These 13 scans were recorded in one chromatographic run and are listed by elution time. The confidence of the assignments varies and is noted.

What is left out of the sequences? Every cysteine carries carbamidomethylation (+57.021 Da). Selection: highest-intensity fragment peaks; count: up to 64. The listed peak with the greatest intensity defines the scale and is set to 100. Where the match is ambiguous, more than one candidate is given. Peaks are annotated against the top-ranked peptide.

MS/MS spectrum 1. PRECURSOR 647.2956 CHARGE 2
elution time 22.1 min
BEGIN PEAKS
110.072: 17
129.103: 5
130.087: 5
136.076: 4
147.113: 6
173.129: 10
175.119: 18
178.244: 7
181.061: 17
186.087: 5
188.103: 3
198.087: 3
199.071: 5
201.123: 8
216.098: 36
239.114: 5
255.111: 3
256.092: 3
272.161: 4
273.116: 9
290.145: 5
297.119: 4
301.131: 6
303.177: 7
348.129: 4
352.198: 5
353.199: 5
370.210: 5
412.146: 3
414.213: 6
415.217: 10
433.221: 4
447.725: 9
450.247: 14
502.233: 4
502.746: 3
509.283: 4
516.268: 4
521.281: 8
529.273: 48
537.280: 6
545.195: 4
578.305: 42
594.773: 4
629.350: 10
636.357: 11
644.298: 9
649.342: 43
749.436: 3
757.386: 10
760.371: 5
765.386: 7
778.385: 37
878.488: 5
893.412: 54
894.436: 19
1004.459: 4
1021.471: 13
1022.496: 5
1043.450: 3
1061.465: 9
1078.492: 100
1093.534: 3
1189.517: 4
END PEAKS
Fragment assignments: y1+ at 175.119 | y2+ at 303.177 | y3+ at 450.247 | y4+ at 521.281 | y5+ at 578.305 | y6+ at 649.342 | y7+ at 778.385 | y8+ at 893.412 | y9+ at 1021.471 | y10+ at 1078.492 | b2+ at 216.098 | b3+ at 273.116 | y3-NH3+ at 433.221 | y7-H2O+ at 760.371 | y9-H2O++ at 502.233 | y10-NH3+ at 1061.465 | y11-NH3+ at 1189.517 | y11-H2O++ at 594.773 | b2-H2O+ at 198.087 | b2-NH3+ at 199.071 | b3-H2O+ at 255.111 | b3-NH3+ at 256.092 | a2+ at 188.103 | int. QG at 186.087
Possible sequences: {"SQGQDEAGAFQR": "firm"}
Molecular formula: C52H80N18O21 | Precursor error: +1.6 ppm | Order taken from the database: S1-Q2

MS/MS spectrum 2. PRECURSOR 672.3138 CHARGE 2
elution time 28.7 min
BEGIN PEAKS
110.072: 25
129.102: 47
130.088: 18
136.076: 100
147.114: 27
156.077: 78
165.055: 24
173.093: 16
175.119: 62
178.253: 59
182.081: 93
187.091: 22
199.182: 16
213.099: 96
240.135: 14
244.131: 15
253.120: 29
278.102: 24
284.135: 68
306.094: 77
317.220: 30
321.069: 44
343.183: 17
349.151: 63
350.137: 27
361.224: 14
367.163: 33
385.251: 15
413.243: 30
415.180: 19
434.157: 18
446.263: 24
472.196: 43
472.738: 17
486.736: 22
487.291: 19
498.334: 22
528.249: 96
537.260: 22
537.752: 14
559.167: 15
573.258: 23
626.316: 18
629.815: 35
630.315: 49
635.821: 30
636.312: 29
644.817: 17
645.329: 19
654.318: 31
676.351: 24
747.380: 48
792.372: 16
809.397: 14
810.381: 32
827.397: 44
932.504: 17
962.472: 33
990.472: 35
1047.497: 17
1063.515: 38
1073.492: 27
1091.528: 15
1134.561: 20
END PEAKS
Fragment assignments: y1+ at 182.081 | y2+ at 253.120 | b8+ at 827.397 | b9+ at 990.472 | b10+ at 1091.528 | b8-H2O+ at 809.397 | b8-NH3+ at 810.381 | b9-H2O++ at 486.736 | b10-H2O+ at 1073.492 | b10-H2O++ at 537.260 | b10-NH3++ at 537.752 | b11-NH3++ at 573.258 | a9+ at 962.472 | a10+ at 1063.515 | immonium Y at 136.076
Possible sequences: {"QATRPEGSYTAY": "fair"}

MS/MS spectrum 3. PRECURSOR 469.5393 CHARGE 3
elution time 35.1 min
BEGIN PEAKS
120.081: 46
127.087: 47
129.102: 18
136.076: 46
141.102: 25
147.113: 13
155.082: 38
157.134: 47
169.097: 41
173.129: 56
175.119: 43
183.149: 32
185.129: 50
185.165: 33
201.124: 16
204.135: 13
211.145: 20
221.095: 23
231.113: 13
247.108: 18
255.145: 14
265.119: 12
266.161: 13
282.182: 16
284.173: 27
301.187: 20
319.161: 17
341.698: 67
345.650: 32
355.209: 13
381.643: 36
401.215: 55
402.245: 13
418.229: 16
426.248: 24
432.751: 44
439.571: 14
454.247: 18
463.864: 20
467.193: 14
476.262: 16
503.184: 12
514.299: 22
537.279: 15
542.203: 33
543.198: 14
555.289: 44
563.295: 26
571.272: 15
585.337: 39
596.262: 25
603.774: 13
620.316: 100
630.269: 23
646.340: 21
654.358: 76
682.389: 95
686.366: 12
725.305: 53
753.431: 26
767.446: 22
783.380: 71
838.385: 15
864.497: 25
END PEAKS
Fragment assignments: nothing assigned
Possible sequences: no reliable match

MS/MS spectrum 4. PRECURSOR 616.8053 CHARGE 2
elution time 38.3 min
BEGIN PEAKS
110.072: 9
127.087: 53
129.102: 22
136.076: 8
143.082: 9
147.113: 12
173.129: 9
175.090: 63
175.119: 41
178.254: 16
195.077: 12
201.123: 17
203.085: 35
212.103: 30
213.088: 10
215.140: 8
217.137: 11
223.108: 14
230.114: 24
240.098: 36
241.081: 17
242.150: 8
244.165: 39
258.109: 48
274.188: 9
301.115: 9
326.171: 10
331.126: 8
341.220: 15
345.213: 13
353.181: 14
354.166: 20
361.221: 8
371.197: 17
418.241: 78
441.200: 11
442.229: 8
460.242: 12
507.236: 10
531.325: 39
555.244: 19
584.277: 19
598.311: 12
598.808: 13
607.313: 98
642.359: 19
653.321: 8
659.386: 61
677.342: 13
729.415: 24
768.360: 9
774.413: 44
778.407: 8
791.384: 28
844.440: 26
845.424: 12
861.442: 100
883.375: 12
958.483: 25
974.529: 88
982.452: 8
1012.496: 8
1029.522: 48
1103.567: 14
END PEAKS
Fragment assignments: y1+ at 175.119 | y4+ at 507.236 | y6+ at 677.342 | y7+ at 791.384 | b2+ at 143.082 | b3+ at 258.109 | b4+ at 371.197 | b5+ at 442.229 | y9-NH3+ at 958.483 | b3-H2O+ at 240.098 | b4-H2O+ at 353.181 | a3+ at 230.114
Possible sequences: {"AADLANGLTCAR": "firm"}
Molecular formula: C49H85N17O18S | Precursor error: -1.5 ppm | Order taken from the database: G7-L8, T9-A11

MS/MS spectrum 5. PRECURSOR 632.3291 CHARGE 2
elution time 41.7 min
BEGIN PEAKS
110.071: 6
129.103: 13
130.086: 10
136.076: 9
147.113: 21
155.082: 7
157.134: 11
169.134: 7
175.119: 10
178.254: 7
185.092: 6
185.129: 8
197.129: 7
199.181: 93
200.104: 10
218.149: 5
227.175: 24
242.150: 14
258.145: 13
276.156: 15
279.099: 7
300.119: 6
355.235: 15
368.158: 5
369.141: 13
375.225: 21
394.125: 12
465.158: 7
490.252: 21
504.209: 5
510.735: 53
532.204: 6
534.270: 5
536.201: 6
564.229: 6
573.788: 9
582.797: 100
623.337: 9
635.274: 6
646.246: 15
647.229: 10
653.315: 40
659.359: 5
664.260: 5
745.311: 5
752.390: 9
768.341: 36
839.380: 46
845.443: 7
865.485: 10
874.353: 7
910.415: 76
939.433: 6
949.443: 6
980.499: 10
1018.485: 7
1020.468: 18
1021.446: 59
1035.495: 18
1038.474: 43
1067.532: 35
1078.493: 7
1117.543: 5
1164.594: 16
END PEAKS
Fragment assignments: y1+ at 147.113 | y2+ at 218.149 | y7+ at 752.390 | y9+ at 980.499 | y10+ at 1067.532 | y10++ at 534.270 | y11+ at 1164.594 | y11++ at 582.797 | b2+ at 197.129 | b11+ at 1117.543 | y1-H2O+ at 129.103 | y1-NH3+ at 130.086 | y11-H2O++ at 573.788 | a2+ at 169.134 | int. PSD at 300.119 | int. PSDIE[Cation:Na] at 564.229
Possible sequences: {"VPSDIEIAQAAK, carrying a sodium ion in place of a proton (+21.982 Da) at an undetermined site": "good"}

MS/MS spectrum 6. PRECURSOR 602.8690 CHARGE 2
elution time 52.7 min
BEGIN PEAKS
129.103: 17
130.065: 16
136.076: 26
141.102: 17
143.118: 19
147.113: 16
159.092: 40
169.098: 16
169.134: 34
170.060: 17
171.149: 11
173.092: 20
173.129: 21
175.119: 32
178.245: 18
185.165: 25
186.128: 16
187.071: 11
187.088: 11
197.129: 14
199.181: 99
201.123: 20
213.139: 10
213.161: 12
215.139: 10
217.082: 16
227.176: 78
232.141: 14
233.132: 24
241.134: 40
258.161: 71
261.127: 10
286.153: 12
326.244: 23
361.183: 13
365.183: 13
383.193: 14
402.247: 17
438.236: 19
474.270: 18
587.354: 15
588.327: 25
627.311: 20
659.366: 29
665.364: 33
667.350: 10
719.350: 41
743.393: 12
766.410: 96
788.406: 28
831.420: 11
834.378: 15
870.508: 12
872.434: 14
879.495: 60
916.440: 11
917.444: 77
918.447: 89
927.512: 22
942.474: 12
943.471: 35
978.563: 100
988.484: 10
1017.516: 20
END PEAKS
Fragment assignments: y1+ at 147.113 | y4+ at 438.236 | y6+ at 665.364 | y7+ at 766.410 | y8+ at 879.495 | y9+ at 978.563 | b2+ at 227.176 | b3+ at 326.244 | y1-H2O+ at 129.103 | a2+ at 199.181 | immonium Y at 136.076 | immonium K(ac) at 143.118
Possible sequences: {"IIVITGK[Acetyl]GAYK": "good"}
Molecular formula: C57H97N13O15 | Precursor error: +0.6 ppm | Order taken from the database: G6-K7, G8-Y10

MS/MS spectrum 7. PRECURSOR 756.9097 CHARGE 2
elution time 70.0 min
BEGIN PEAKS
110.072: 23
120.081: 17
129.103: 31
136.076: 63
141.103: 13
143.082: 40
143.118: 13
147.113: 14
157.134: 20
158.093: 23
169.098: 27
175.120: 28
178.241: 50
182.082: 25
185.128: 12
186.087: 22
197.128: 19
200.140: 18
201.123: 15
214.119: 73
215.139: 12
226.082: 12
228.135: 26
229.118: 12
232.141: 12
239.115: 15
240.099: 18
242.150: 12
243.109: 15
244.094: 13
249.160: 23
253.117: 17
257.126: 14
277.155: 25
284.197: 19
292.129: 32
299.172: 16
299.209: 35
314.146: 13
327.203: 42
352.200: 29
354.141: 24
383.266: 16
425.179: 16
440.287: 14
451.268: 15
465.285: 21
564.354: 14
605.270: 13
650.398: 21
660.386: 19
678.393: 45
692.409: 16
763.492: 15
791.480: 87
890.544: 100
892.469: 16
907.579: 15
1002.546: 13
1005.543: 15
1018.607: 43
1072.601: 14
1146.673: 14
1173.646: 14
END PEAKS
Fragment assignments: y1+ at 182.082 | y2+ at 253.117 | b2+ at 143.082 | b3+ at 214.119 | b4+ at 327.203 | b5+ at 440.287 | b7+ at 678.393 | b8+ at 791.480 | b9+ at 890.544 | b10+ at 1018.607 | b11+ at 1146.673 | b7-H2O+ at 660.386 | a4+ at 299.209 | a7+ at 650.398 | int. QNA at 314.146 | int. ITH at 352.200 | int. THLV at 451.268 | int. IITH at 465.285 | immonium H at 110.072 | immonium Y at 136.076
Possible sequences: {"AAAIITHLVQQNAY": "firm"}
Molecular formula: C68H109N19O20 | Precursor error: -3.2 ppm | Order taken from the database: T6-H7

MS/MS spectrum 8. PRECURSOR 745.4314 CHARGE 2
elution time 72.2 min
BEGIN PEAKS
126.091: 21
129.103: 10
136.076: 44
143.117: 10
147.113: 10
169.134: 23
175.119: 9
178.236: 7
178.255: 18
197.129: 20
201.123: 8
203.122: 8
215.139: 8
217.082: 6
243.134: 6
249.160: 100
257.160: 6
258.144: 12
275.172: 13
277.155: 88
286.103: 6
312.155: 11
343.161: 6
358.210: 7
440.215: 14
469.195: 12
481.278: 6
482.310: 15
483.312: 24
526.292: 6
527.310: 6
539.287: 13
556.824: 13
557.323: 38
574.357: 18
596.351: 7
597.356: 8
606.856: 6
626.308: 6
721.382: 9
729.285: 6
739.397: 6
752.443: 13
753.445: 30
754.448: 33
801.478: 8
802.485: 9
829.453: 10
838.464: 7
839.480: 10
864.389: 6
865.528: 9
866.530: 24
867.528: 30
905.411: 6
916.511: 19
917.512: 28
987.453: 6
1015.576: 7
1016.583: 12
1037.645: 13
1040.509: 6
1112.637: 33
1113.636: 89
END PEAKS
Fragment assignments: y1+ at 147.113 | y2+ at 275.172 | y5+ at 574.357 | y7+ at 801.478 | y8+ at 916.511 | y9+ at 1015.576 | y10+ at 1112.637 | y10++ at 556.824 | b2+ at 277.155 | y1-H2O+ at 129.103 | y2-H2O+ at 257.160 | y2-NH3+ at 258.144 | y5-NH3+ at 557.323 | y11-H2O++ at 597.356 | b3-H2O+ at 358.210 | a2+ at 249.160 | int. PVD at 312.155 | int. VDQ at 343.161 | int. PVDQ at 440.215 | int. PVDQV at 539.287 | immonium Y at 136.076 | y7+ M+1 at 802.485 | y8+ M+1 at 917.512 | y9+ M+1 at 1016.583 | y10+ M+1 at 1113.636
Possible sequences: {"LYVPVDQVSLVQK via the M+2 peak": "firm"}
Molecular formula: C69H114N16O20 | Order taken from the database: L1-Y2, Q7-V8, S9-V11

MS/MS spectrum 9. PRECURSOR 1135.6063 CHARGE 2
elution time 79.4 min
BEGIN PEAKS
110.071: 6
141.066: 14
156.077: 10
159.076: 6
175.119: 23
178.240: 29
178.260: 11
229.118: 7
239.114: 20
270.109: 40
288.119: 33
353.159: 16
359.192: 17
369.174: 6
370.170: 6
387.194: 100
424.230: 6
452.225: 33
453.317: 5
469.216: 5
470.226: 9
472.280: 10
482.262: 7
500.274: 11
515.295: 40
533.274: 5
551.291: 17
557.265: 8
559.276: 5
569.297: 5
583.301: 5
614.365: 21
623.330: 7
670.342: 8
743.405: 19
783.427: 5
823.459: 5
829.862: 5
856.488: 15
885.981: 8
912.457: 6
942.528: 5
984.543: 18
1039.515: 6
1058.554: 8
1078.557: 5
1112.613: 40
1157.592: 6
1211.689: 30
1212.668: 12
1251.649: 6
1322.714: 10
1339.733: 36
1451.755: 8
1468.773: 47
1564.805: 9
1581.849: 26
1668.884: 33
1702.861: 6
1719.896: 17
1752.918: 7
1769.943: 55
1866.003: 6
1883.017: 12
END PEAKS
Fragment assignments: y1+ at 175.119 | y4+ at 515.295 | y5+ at 614.365 | y6+ at 743.405 | y7+ at 856.488 | y8+ at 984.543 | y9+ at 1112.613 | y10+ at 1211.689 | y11+ at 1339.733 | y12+ at 1468.773 | y13+ at 1581.849 | y14+ at 1668.884 | y15+ at 1769.943 | b2+ at 159.076 | b3+ at 288.119 | b4+ at 387.194 | b5+ at 500.274 | b10+ at 1058.554 | b11+ at 1157.592 | b17+ at 1883.017 | y3-NH3+ at 370.170 | y11-NH3+ at 1322.714 | y12-NH3+ at 1451.755 | y13-NH3+ at 1564.805 | y15-NH3+ at 1752.918 | b2-H2O+ at 141.066 | b3-H2O+ at 270.109 | b4-H2O+ at 369.174 | b5-H2O+ at 482.262 | b6-H2O+ at 583.301 | b7-H2O+ at 670.342 | b8-H2O+ at 783.427 | b9-H2O+ at 912.457 | b17-NH3+ at 1866.003 | a4+ at 359.192 | a5+ at 472.280 | int. EV at 229.118
Possible sequences: {"GTEVITSLEQVQQLEVKPDR via the M+1 peak": "firm"}
Molecular formula: C97H165N27O35 | Order taken from the database: G1-T2, P18-D19

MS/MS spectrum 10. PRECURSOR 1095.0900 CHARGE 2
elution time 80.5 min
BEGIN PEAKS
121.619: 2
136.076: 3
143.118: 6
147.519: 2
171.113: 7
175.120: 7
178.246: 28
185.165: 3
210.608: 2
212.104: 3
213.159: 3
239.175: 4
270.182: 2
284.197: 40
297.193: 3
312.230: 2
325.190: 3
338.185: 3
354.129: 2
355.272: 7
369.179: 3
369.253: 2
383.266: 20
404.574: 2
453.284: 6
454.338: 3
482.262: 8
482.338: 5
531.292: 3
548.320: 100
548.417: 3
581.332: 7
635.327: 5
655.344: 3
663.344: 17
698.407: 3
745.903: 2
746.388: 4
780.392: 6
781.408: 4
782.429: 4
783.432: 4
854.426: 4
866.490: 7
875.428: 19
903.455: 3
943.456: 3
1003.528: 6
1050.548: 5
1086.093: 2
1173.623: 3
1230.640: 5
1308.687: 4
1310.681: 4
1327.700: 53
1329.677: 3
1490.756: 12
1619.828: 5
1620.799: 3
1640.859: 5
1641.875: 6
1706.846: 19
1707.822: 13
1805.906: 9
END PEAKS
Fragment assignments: y1+ at 175.120 | y2+ at 338.185 | y4+ at 548.320 | y5+ at 663.344 | y7+ at 875.428 | y8+ at 1003.528 | y10+ at 1173.623 | y11+ at 1230.640 | y12+ at 1327.700 | y13+ at 1490.756 | y14+ at 1619.828 | y15+ at 1706.846 | y16+ at 1805.906 | y16++ at 903.455 | b2+ at 171.113 | b3+ at 284.197 | b4+ at 383.266 | b5+ at 482.338 | b7+ at 698.407 | b16+ at 1640.859 | y4-NH3+ at 531.292 | y12-NH3+ at 1310.681 | y12-H2O++ at 655.344 | a2+ at 143.118 | a4+ at 355.272 | a5+ at 454.338 | p-NH3++ at 1086.093 | int. LV-CO at 185.165 | int. PGG at 212.104 | int. LV at 213.159 | int. LVV at 312.230 | int. PGGL at 325.190 | int. PGGLK at 453.284 | immonium Y at 136.076 | b16+ M+1 at 1641.875
Possible sequences: {"GILVVSEYPGGLKPDDPIYR via the M+1 peak": "firm"}
Molecular formula: C101H158N24O30 | Order taken from the database: G1-I2, G11-L12, P14-D15, P17-I18

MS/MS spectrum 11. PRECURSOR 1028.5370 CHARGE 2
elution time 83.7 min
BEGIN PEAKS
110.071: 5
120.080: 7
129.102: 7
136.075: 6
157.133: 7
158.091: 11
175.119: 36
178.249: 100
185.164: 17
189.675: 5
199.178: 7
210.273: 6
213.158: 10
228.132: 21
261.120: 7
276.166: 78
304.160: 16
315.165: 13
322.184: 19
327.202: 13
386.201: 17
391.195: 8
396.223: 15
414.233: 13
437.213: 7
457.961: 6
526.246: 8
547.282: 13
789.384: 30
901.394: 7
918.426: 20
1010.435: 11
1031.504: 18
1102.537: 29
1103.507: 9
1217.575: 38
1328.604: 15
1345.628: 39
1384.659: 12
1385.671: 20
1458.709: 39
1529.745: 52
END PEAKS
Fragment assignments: y1+ at 175.119 | y2+ at 276.166 | y3+ at 391.195 | y5+ at 547.282 | y7+ at 789.384 | y8+ at 918.426 | y9+ at 1031.504 | y10+ at 1102.537 | y11+ at 1217.575 | y12+ at 1345.628 | y13+ at 1458.709 | y14+ at 1529.745 | b2+ at 213.158 | b3+ at 327.202 | b4+ at 414.233 | y1-NH3+ at 158.091 | y8-NH3+ at 901.394 | y12-NH3+ at 1328.604 | b4-H2O+ at 396.223 | a2+ at 185.164 | int. IN at 228.132 | int. INS at 315.165 | int. NSLA at 386.201
Possible sequences: {"VINSLALQDALENQGVDTR": "firm"}
Molecular formula: C86H146N26O32 | Precursor error: -0.1 ppm | Order taken from the database: V1-I2, N13-Q14, G15-V16

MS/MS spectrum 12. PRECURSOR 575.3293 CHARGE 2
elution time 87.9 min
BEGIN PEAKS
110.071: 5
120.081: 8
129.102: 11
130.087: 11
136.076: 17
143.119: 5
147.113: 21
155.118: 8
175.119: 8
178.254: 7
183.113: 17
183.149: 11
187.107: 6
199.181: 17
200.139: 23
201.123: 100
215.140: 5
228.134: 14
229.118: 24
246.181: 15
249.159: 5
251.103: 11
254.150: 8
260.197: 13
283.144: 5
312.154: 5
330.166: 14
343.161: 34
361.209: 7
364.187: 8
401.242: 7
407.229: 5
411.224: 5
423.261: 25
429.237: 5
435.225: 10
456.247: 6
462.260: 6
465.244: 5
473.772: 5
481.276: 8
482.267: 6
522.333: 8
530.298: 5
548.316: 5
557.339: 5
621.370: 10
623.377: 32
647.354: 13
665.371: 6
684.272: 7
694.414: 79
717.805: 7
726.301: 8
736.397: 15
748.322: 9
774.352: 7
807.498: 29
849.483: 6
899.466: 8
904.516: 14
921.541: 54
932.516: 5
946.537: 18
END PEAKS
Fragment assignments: y1+ at 147.113 | y2+ at 260.197 | y3+ at 423.261 | y4+ at 522.333 | y5+ at 623.377 | y6+ at 694.414 | y7+ at 807.498 | y8+ at 921.541 | b2+ at 229.118 | b3+ at 343.161 | b4+ at 456.247 | y1-H2O+ at 129.102 | y1-NH3+ at 130.087 | y8-NH3+ at 904.516 | a2+ at 201.123 | int. LN-CO at 200.139 | int. LN at 228.134 | int. TVY at 364.187 | int. ATVY at 435.225 | immonium Y at 136.076
Possible sequences: {"N[Deamidated]LNLATVYIK": "good"}
Molecular formula: C53H88N12O16 | Precursor error: -0.1 ppm | Taxon: Moorella thermoacetica | Order taken from the database: N1-L2

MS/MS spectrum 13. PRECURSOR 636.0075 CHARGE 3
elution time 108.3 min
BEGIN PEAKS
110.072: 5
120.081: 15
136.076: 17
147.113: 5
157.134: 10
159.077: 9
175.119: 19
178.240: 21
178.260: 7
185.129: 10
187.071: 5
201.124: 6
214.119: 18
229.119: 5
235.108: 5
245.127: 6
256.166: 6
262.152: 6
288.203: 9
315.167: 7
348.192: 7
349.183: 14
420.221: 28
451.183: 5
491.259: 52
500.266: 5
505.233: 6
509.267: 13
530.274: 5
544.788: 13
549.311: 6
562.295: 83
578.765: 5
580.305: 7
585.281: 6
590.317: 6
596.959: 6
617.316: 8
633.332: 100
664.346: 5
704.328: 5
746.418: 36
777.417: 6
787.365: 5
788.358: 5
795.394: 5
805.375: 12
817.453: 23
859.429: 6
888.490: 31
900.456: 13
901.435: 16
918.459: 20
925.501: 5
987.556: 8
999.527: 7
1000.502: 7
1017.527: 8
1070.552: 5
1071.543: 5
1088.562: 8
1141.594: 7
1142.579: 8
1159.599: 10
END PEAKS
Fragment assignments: y1+ at 175.119 | y2+ at 262.152 | y3+ at 349.183 | y4+ at 420.221 | y5+ at 491.259 | y6+ at 562.295 | y7+ at 633.332 | y8+ at 746.418 | y9+ at 817.453 | y10+ at 888.490 | y11+ at 987.556 | b2+ at 214.119 | b3+ at 315.167 | b7+ at 805.375 | b8+ at 918.459 | b9+ at 1017.527 | b10+ at 1088.562 | b11+ at 1159.599 | y2-NH3+ at 245.127 | b7-H2O+ at 787.365 | b8-H2O+ at 900.456 | b8-NH3+ at 901.435 | b9-NH3+ at 1000.502 | b10-H2O+ at 1070.552 | b10-NH3+ at 1071.543 | b11-H2O+ at 1141.594 | b11-NH3+ at 1142.579 | int. AI-CO at 157.134 | int. AS at 159.077 | int. AI at 185.129 | int. LD-CO at 201.124 | int. LD at 229.119 | int. AAI at 256.166 | immonium F at 120.081
Possible sequences: {"VNTFLDDLVAAIAAAASSR via the M+1 peak": "firm"}
Molecular formula: C83H137N23O28 | Order taken from the database: V1-N2, F4-D7

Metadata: Sample: Moorella thermoacetica ATCC 39073. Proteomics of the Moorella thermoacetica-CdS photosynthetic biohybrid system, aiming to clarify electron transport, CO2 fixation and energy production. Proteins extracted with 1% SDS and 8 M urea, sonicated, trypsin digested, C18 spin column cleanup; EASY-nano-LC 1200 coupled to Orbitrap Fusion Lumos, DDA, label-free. Sample conditions: strain: ATCC 39073. For digestion, trypsin was used. Which instrument and fragmentation? Orbitrap Fusion Lumos and HCD.